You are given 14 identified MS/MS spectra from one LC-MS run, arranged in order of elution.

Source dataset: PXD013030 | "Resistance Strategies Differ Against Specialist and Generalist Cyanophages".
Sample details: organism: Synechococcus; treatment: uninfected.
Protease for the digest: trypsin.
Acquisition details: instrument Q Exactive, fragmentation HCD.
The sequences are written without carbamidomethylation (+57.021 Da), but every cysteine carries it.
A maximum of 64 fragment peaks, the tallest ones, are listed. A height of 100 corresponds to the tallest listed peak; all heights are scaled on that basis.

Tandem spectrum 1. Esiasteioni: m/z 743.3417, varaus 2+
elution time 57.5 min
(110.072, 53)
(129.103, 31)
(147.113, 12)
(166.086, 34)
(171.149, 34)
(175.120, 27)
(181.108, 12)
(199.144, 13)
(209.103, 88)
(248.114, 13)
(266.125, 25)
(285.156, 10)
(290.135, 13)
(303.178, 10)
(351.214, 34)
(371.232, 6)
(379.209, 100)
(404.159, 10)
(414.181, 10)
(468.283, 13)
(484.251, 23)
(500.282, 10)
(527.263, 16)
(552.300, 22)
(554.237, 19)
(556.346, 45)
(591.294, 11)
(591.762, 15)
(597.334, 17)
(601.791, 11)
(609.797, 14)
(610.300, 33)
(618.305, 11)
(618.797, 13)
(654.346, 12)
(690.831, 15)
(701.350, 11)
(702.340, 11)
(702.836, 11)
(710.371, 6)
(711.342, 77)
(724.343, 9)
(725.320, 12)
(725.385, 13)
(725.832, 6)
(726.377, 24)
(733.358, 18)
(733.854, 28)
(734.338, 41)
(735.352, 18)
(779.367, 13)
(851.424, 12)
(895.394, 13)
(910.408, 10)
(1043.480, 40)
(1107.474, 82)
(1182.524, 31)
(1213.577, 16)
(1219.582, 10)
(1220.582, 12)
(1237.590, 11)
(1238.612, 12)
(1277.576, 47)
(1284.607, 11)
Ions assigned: 110.072 Imm-H, 175.120 y1, 181.108 a2, 209.103 b2, 248.114 b3-H2O, 266.125 b3, 303.178 y2, 351.214 a4, 379.209 b4, 554.237 y10++, 591.294 b6, 711.342 precursor-CH4SO++, 734.338 precursor-H2O++, 895.394 y8, 1043.480 y10-CH4SO, 1107.474 y10, 1213.577 y12-CH4SO, 1277.576 y12
First choice: HAGLPDSAM[+15.9949]ESAQR [0.90]
Mods: oxidation on M9
Elemental formula: C59H96N20O23S
Error: +0.7 ppm
Intensity explained: 49%
Backbone bonds with an ion: 6 of 13
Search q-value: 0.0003
Neutral mass: 1484.669 Da
Stretches of unproven order: H1-A2, P5-D6, S7-A12

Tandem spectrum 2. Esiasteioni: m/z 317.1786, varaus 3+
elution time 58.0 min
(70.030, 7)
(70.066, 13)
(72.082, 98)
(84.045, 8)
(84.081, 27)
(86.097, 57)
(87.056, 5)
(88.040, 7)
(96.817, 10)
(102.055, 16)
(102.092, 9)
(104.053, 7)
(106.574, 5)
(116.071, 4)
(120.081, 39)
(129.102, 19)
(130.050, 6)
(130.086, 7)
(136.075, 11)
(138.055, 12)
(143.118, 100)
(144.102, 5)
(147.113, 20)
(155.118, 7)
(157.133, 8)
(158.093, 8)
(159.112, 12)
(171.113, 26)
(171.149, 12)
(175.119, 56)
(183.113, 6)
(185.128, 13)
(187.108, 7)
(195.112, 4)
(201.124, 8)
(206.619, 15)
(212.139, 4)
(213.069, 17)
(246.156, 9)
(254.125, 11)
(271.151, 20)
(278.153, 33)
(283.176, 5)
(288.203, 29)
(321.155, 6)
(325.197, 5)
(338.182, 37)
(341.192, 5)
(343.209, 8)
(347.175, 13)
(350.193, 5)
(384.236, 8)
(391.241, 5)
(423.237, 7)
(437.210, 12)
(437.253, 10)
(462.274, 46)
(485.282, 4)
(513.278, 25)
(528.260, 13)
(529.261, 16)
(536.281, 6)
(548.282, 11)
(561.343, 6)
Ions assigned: 72.082 Imm-V, 84.045 Imm-E-H2O, 86.097 Imm-L/I, 87.056 a1, 102.055 Imm-E, 136.075 Imm-Y, 158.093 y1-NH3, 175.119 y1, 254.125 b2-NH3, 271.151 b2, 321.155 y2-NH3, 338.182 y2, 384.236 b3, 437.253 y3, 485.282 a4, 513.278 b4, 548.282 y4-H2O
First choice: NRLEVYR [0.99]
Mods: none
Elemental formula: C41H68N14O12
Error: -0.2 ppm
Intensity explained: 37%
Backbone bonds with an ion: 5 of 6
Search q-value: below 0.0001
Neutral mass: 948.514 Da
Stretches of unproven order: N1-R2

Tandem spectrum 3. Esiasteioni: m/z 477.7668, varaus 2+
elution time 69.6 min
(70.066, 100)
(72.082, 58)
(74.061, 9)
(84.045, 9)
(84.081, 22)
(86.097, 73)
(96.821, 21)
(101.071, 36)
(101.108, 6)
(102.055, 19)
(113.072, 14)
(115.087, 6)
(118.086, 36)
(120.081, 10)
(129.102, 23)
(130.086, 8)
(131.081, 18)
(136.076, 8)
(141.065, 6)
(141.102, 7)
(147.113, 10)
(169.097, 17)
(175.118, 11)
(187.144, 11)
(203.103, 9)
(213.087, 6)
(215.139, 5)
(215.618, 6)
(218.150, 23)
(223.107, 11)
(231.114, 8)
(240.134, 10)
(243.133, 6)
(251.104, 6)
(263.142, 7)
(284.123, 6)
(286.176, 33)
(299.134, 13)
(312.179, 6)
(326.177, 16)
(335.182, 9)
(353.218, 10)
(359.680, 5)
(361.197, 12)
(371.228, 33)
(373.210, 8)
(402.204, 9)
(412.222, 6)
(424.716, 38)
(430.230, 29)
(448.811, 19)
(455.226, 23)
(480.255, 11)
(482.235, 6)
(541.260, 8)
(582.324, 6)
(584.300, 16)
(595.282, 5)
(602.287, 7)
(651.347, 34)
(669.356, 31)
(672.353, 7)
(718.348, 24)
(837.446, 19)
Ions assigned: 70.066 Imm-P, 72.082 Imm-V, 84.045 Imm-E-H2O, 84.081 Imm-K-NH3, 86.097 Imm-L/I, 101.108 a1, 102.055 Imm-E, 118.086 y1, 141.102 internal PA-CO, 169.097 internal PA, 215.139 internal EL-CO, 240.134 b2-H2O, 243.133 internal EL, 286.176 y3, 299.134 internal PNS, 326.177 b6-H2O++, 335.182 b6++, 353.218 b3-H2O, 371.228 b3, 373.210 y4, 412.222 internal LPNS, 582.324 b5, 584.300 y6, 651.347 b6-H2O, 669.356 b6, 837.446 b8
First choice: KELPNSPAV [0.99]
Mods: none
Elemental formula: C42H71N11O14
Error: +0.9 ppm
Intensity explained: 56%
Backbone bonds with an ion: 4 of 8
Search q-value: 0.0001
Neutral mass: 953.519 Da
Stretches of unproven order: K1-L3, P4-N5, P7-A8

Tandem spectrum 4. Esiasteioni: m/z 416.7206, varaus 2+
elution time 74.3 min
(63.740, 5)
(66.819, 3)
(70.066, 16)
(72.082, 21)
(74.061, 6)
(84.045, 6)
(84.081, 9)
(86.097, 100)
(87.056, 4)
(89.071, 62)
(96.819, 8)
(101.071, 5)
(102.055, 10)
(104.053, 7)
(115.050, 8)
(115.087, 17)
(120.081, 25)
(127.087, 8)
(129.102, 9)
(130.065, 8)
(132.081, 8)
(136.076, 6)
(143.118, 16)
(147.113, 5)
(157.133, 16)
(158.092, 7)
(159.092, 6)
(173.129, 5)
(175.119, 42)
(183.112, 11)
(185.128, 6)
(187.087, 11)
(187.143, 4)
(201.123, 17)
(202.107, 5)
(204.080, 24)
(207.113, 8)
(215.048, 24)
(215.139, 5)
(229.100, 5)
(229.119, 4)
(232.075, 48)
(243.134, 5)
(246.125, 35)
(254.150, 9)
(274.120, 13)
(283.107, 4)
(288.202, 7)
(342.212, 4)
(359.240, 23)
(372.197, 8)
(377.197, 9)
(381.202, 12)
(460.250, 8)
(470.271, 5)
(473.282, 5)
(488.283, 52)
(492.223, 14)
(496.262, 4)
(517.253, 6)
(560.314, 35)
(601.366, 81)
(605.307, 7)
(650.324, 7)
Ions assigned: 84.045 Imm-E-H2O, 86.097 Imm-L/I, 102.055 Imm-E, 157.133 internal AL-CO, 158.092 y1-NH3, 175.119 y1, 185.128 internal AL, 204.080 a2, 215.139 internal LE-CO, 232.075 b2, 243.134 internal LE, 246.125 internal CL-CO, 274.120 internal CL, 288.202 y2, 342.212 y3-NH3, 359.240 y3, 372.197 y6-H2O++, 381.202 y6++, 470.271 y4-H2O, 488.283 y4, 601.366 y5
First choice: ACLEALR [0.99]
Mods: only the fixed ones
Elemental formula: C34H61N11O11S
Error: -0.8 ppm
Intensity explained: 52%
Backbone bonds with an ion: 6 of 6
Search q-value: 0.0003
Neutral mass: 831.427 Da
Stretches of unproven order: none

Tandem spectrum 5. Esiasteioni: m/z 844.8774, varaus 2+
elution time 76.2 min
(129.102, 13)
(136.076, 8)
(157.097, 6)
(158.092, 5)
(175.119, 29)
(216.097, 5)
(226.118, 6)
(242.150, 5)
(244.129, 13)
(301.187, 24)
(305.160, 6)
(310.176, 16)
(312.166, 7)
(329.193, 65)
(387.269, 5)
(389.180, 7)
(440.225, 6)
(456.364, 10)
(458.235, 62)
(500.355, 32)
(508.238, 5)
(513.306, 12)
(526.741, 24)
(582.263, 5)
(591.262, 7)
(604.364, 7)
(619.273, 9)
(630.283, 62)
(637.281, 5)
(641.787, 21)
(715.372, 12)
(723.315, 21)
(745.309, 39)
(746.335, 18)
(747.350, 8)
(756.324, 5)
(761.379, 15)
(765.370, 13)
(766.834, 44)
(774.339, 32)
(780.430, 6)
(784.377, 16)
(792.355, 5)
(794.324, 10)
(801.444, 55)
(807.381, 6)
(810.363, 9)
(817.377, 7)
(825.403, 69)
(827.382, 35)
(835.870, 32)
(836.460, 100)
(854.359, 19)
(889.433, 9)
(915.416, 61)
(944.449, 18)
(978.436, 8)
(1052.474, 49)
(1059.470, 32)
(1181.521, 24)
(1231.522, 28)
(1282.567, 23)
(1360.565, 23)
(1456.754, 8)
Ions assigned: 129.102 a2, 136.076 Imm-Y, 157.097 b2, 158.092 y1-NH3, 175.119 y1, 226.118 b3-H2O, 244.129 b3, 312.166 y3-NH3, 329.193 y3, 389.180 b4-H2O, 440.225 y4-H2O, 458.235 y4, 508.238 b5, 526.741 y10++, 582.263 y11-H2O++, 591.262 y11++, 619.273 b6-H2O, 630.283 y6, 637.281 b6, 641.787 y12++, 723.315 y13++, 745.309 y7, 756.324 b7-H2O, 766.834 y14++, 774.339 b7, 835.870 precursor-H2O++, 915.416 y9, 944.449 b9, 1052.474 y10, 1059.470 b10, 1181.521 y11, 1231.522 b12, 1282.567 y12, 1360.565 b13
First choice: GVSYTEHAVDGDEPGR [0.99]
Mods: none
Elemental formula: C70H105N21O28
Error: -2.1 ppm
Intensity explained: 59%
Backbone bonds with an ion: 11 of 15
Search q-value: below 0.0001
Neutral mass: 1687.740 Da
Stretches of unproven order: G1-V2, A8-V9, G11-D12, P14-G15

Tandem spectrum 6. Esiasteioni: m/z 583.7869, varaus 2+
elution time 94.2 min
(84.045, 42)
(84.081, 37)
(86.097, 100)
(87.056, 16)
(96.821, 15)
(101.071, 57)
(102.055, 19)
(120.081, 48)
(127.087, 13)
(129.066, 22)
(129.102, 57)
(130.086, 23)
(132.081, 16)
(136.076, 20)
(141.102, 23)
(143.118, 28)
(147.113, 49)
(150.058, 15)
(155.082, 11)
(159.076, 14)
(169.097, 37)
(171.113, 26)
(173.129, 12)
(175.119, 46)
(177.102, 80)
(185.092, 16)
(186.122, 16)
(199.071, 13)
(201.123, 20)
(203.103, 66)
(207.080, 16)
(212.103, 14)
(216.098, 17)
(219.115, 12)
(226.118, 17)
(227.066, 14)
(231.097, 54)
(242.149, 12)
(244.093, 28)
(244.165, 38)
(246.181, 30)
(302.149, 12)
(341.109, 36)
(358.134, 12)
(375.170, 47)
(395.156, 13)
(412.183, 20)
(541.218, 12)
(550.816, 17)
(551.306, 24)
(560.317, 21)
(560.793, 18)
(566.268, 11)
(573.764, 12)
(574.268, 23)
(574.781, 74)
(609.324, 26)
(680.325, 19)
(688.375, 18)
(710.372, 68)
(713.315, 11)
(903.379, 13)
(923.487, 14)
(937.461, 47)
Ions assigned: 84.045 Imm-E-H2O, 84.081 Imm-K-NH3, 87.056 Imm-N, 101.071 a1, 102.055 Imm-E, 120.081 Imm-F, 129.102 y1-H2O, 130.086 y1-NH3, 147.113 y1, 216.098 a2, 227.066 b2-NH3, 244.093 b2, 246.181 y2, 341.109 b3-NH3, 358.134 b3, 574.781 precursor-H2O++, 609.324 y5, 710.372 y6, 903.379 b8-H2O, 923.487 y8
First choice: QDNVTSFEVK [0.99]
Mods: none
Elemental formula: C50H79N13O19
Error: -1.9 ppm
Intensity explained: 38%
Backbone bonds with an ion: 6 of 9
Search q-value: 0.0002
Neutral mass: 1165.559 Da
Stretches of unproven order: Q1-D2, S6-E8

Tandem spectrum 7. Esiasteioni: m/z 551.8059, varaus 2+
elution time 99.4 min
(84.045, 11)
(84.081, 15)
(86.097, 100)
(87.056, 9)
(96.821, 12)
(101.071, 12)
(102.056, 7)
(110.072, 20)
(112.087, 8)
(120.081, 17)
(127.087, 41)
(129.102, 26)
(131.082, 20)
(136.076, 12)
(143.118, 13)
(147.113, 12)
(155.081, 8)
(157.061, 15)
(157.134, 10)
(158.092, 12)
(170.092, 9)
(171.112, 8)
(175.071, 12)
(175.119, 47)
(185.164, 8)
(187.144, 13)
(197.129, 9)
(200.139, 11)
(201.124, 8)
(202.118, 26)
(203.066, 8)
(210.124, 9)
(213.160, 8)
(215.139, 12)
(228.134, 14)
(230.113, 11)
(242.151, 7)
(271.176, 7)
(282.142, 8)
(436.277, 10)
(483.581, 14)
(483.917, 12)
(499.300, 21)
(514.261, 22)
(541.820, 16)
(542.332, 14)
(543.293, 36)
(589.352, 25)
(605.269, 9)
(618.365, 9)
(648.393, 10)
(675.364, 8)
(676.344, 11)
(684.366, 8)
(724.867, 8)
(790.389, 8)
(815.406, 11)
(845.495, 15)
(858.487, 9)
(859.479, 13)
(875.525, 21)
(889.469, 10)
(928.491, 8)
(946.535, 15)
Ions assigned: 84.045 Imm-E-H2O, 86.097 Imm-L/I, 102.056 Imm-E, 112.087 Imm-R-NH3, 158.092 y1-NH3, 175.119 y1, 271.176 y2-NH3, 514.261 b4, 543.293 precursor-NH3++, 589.352 y5, 684.366 b6, 815.406 b7, 928.491 b8
First choice: RIEDVAMLR [0.98]
Mods: none
Elemental formula: C46H83N15O14S
Error: +0.7 ppm
Intensity explained: 31%
Backbone bonds with an ion: 4 of 8
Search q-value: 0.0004
Neutral mass: 1101.597 Da
Stretches of unproven order: R1-D4, V5-A6

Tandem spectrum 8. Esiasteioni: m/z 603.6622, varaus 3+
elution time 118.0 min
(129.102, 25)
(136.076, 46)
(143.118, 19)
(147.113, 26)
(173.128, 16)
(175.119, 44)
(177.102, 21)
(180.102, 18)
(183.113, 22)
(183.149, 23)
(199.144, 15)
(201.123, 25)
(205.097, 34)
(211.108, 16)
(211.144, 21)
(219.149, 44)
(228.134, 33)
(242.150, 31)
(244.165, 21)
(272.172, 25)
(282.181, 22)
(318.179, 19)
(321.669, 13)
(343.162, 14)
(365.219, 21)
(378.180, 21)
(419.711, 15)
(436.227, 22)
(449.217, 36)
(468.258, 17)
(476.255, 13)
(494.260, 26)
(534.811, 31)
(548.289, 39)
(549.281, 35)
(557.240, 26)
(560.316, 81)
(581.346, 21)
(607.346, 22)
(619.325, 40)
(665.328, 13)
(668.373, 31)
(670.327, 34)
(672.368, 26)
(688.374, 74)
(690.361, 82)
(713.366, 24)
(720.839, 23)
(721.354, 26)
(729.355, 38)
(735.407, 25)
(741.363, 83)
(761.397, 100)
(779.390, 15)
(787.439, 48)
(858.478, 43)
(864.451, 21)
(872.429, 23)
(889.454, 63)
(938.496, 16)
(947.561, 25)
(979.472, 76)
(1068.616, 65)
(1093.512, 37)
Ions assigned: 175.119 y1, 282.181 internal LAP, 419.711 b9++, 476.255 b10++, 534.811 y10++, 557.240 b6, 560.316 y5, 670.327 b7, 688.374 y6, 713.366 a8, 741.363 b8, 761.397 b16++, 787.439 y7, 858.478 y8, 1068.616 y10
First choice: GRDGGNLAPLAVQGQSLR [0.99]
Mods: none
Elemental formula: C75H129N27O25
Error: -0.3 ppm
Intensity explained: 34%
Backbone bonds with an ion: 10 of 17
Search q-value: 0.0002
Neutral mass: 1807.965 Da
Stretches of unproven order: G1-N6, G14-S16
Probable co-eluting peptide: GFIQAAAVACAK (2+), giving 147.113 y1, 205.097 b2, 318.179 b3, 378.180 y3, 449.217 y4, 548.289 y5, 619.325 y6, 690.361 y7, 889.454 y9

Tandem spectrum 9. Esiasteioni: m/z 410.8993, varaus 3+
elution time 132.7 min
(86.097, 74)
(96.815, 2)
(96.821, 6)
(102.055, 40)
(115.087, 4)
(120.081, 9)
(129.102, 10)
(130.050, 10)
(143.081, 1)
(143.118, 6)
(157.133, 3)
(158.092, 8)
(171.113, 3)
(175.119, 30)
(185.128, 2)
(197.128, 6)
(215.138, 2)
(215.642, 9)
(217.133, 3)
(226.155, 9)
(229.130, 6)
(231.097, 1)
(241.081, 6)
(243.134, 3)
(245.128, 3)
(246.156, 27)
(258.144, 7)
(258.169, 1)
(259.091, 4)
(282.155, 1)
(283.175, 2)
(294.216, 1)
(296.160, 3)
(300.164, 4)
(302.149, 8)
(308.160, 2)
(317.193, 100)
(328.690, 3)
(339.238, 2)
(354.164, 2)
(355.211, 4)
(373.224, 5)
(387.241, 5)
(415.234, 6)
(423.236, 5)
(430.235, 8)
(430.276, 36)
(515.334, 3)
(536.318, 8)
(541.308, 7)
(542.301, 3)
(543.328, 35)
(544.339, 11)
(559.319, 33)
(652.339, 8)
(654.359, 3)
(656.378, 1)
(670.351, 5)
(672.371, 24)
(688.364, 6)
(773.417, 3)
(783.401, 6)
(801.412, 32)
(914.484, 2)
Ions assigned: 86.097 Imm-L/I, 102.055 Imm-E, 115.087 internal AA-CO, 120.081 Imm-F, 143.081 internal AA, 143.118 internal GL-CO, 157.133 internal LA-CO, 158.092 y1-NH3, 171.113 internal GL, 175.119 y1, 185.128 internal LA, 215.138 internal LE-CO, 215.642 y4++, 217.133 internal PF-CO, 226.155 b2, 229.130 y2-NH3, 231.097 internal EE-CO, 241.081 internal EE-H2O, 243.134 internal LE, 245.128 internal PF, 246.156 y2, 259.091 internal EE, 300.164 y3-NH3, 302.149 internal PFG, 317.193 y3, 355.211 b3-H2O, 373.224 b3, 415.234 internal PFGL, 430.276 y4, 515.334 a5, 541.308 y5-H2O, 543.328 b5, 559.319 y5, 654.359 b6-H2O, 670.351 y6-H2O, 672.371 b6, 688.364 y6, 773.417 a7, 783.401 b7-H2O, 801.412 b7
First choice: KPFGLEELAAR [0.99]
Mods: none
Elemental formula: C56H91N15O16
Error: -0.6 ppm
Intensity explained: 84%
Backbone bonds with an ion: 8 of 10
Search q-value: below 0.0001
Neutral mass: 1229.676 Da
Stretches of unproven order: K1-P2, G4-L5

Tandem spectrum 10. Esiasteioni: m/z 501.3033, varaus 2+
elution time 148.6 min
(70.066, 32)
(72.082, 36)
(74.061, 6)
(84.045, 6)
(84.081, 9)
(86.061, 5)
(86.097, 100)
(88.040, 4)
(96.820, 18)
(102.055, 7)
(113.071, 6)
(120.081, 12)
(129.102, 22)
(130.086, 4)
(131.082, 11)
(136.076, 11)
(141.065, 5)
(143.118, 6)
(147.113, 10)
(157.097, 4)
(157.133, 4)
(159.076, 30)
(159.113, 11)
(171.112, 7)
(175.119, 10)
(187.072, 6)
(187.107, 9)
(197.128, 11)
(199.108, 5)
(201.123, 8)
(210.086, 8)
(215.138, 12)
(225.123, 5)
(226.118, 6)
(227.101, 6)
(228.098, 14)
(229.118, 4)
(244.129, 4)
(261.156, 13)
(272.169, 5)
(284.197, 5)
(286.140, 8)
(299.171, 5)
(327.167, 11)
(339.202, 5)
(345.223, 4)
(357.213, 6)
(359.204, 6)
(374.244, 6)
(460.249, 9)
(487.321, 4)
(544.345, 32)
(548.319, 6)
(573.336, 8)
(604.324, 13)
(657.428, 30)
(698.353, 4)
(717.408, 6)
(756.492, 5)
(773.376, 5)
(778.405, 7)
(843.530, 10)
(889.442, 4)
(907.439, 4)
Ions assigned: 72.082 Imm-V, 74.061 Imm-T, 84.081 Imm-K-NH3, 86.097 Imm-L/I, 129.102 y1-H2O, 130.086 y1-NH3, 131.082 a2, 141.065 b2-H2O, 143.118 internal LG-CO, 147.113 y1, 159.076 b2, 159.113 internal SV-CO, 171.112 internal LG, 187.107 internal SV, 228.098 b3-H2O, 244.129 y2-NH3, 261.156 y2, 284.197 internal LGL, 327.167 b4-H2O, 357.213 y3-NH3, 374.244 y3, 487.321 y4, 544.345 y5, 657.428 y6, 756.492 y7, 843.530 y8
First choice: GTSVLGLLNK [0.99]
Mods: none
Elemental formula: C44H80N12O14
Error: +0.4 ppm
Intensity explained: 58%
Backbone bonds with an ion: 8 of 9
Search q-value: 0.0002
Neutral mass: 1000.592 Da
Stretches of unproven order: G1-T2

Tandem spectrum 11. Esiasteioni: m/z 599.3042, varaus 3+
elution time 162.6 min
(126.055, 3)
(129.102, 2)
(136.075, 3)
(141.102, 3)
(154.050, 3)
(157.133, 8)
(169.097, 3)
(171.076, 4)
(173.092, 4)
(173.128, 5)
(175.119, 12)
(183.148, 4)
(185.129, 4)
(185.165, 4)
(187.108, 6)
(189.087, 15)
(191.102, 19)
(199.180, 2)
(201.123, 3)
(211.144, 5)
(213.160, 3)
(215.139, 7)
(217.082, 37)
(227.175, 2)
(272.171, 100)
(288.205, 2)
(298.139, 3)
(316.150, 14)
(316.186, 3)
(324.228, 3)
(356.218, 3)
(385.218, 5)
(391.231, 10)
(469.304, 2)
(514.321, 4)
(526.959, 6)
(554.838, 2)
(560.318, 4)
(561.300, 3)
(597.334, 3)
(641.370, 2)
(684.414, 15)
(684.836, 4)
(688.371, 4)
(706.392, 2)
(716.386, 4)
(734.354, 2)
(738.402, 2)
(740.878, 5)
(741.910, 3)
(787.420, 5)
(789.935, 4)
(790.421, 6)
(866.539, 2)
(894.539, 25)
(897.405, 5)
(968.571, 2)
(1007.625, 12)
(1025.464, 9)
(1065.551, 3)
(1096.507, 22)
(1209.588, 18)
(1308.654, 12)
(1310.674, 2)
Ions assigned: 136.075 Imm-Y, 175.119 y1, 189.087 a2, 217.082 b2, 272.171 y2, 298.139 b3-H2O, 316.150 b3, 385.218 internal DLR, 740.878 y12++, 790.421 y13++
First choice: SEVLAQYYADLRDPR [0.90]
Mods: none
Elemental formula: C79H122N22O26
Error: +0.4 ppm
Intensity explained: 40%
Backbone bonds with an ion: 4 of 14
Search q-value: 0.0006
Neutral mass: 1794.891 Da
Stretches of unproven order: S1-E2, L4-D13

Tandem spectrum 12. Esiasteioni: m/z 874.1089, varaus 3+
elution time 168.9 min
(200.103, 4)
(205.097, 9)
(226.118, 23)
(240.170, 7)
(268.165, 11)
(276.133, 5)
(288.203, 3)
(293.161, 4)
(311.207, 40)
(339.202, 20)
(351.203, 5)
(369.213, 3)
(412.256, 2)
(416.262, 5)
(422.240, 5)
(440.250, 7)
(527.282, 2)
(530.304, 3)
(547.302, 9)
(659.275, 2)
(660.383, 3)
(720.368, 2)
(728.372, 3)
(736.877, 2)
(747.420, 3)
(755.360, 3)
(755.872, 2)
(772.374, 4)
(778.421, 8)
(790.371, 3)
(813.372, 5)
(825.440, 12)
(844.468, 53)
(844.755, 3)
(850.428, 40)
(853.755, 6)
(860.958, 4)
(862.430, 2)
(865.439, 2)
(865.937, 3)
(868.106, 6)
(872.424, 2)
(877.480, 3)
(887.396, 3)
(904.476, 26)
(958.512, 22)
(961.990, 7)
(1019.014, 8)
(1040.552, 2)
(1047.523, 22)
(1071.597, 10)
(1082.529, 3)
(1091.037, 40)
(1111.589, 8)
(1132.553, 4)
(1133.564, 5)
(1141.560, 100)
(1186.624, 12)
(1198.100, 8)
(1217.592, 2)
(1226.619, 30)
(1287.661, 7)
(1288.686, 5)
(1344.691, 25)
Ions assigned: 205.097 internal FG, 226.118 b3, 268.165 internal PGI, 311.207 a4, 339.202 b4, 369.213 internal PGIT, 412.256 a5, 422.240 b5-H2O, 440.250 b5, 527.282 b6, 530.304 y5, 720.368 y13++, 778.421 y7, 813.372 b9, 825.440 y15++, 850.428 y25+++, 860.958 y16++, 868.106 precursor-H2O+++, 872.424 b18++, 904.476 y17++, 961.990 y18++, 1019.014 y19++, 1040.552 y9, 1047.523 y20++, 1082.529 y21-NH3++, 1091.037 y21++, 1111.589 y10, 1132.553 y22-H2O++, 1141.560 y22++, 1198.100 y23++, 1226.619 y11
First choice: APGITSGNDSAPLRGDAYVTFGLGQR [0.99]
Mods: none
Elemental formula: C113H178N34O38
Error: +0.3 ppm
Intensity explained: 67%
Backbone bonds with an ion: 17 of 25
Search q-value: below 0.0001
Neutral mass: 2619.305 Da
Stretches of unproven order: P2-G3, P12-L13, R14-G15, T20-F21, G22-R26

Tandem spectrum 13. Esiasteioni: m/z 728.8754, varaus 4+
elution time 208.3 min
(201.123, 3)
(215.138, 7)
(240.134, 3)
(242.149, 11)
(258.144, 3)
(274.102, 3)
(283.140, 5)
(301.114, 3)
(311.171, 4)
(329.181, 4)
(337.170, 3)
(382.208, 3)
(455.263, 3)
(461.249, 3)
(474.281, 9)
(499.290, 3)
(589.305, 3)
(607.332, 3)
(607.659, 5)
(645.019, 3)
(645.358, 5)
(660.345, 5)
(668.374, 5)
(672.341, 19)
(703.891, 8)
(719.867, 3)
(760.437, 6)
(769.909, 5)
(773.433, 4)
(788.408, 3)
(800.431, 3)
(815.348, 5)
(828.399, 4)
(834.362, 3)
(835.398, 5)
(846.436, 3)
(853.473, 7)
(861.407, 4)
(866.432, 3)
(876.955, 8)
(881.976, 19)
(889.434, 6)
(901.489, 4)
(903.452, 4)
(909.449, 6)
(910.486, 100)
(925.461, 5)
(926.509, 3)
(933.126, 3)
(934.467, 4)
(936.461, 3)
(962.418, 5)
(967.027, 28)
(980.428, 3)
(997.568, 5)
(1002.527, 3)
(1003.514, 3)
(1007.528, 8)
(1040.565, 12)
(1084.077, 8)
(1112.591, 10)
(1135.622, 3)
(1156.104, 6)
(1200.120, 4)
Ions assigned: 201.123 internal SL, 240.134 internal AVS-H2O, 242.149 b3, 258.144 internal AVS, 274.102 internal SAD, 301.114 internal GGGE, 311.171 b4-H2O, 329.181 b4, 382.208 b5-H2O, 474.281 y4, 589.305 y5, 607.332 y18+++, 645.019 y19+++, 645.358 y19+++ isotope, 660.345 y6, 668.374 y12++, 703.891 y13++, 760.437 y14++, 773.433 y7, 815.348 b10-H2O, 853.473 y16++, 881.976 y17++, 901.489 y18-H2O++, 910.486 y18++, 962.418 b11-H2O, 967.027 y19++, 980.428 b11, 1007.528 y9, 1040.565 y20++, 1084.077 y21++, 1112.591 y22++, 1135.622 y10, 1156.104 y23++
First choice: AAVSADSSGSFIGGGELASLKSFIADGNKR [0.99]
Mods: none
Elemental formula: C125H202N36O44
Error: +1.7 ppm
Intensity explained: 68%
Backbone bonds with an ion: 19 of 29
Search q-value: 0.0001
Neutral mass: 2911.472 Da
Stretches of unproven order: A1-V3, A5-S7, G15-E16, S19-L20, S22-F23, G27-R30

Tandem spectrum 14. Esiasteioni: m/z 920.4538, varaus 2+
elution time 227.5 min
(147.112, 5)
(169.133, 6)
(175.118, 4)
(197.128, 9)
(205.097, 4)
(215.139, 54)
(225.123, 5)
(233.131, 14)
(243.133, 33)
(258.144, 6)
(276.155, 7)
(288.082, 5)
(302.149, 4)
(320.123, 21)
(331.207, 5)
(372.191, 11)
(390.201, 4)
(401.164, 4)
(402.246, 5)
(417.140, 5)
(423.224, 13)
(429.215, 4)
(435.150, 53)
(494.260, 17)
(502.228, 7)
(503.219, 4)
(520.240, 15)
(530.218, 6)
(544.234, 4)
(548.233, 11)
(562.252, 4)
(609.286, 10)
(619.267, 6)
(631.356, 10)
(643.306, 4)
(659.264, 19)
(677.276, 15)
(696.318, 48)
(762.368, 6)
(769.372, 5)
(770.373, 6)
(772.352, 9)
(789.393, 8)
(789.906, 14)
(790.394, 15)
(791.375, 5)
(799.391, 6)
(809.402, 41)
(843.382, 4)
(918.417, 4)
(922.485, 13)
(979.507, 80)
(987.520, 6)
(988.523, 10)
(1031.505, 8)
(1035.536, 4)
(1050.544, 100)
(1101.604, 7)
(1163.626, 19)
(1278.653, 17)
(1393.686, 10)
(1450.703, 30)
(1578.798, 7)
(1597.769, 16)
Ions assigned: 147.112 y1, 205.097 internal FG, 215.139 a2, 225.123 b2-H2O, 243.133 b2, 258.144 y2-H2O, 276.155 y2, 288.082 internal GDD, 320.123 internal FGD, 372.191 b3-H2O, 390.201 b3, 401.164 internal GDDI, 423.224 y3, 429.215 b4-H2O, 435.150 internal FGDD, 494.260 y4, 544.234 b5-H2O, 562.252 b5, 609.286 y5, 659.264 b6-H2O, 677.276 b6, 696.318 y6, 772.352 b7-H2O, 799.391 y15++, 809.402 y7, 843.382 b8-H2O, 918.417 b9, 922.485 y8, 979.507 y9, 1031.505 b10, 1050.544 y10, 1163.626 y11, 1278.653 y12, 1393.686 y13, 1450.703 y14, 1597.769 y15
First choice: EIFGDDIAGLISDAFEK [0.99]
Mods: none
Elemental formula: C83H126N18O29
Error: -0.4 ppm
Intensity explained: 77%
Backbone bonds with an ion: 15 of 16
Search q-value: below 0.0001
Neutral mass: 1838.893 Da
Stretches of unproven order: E1-I2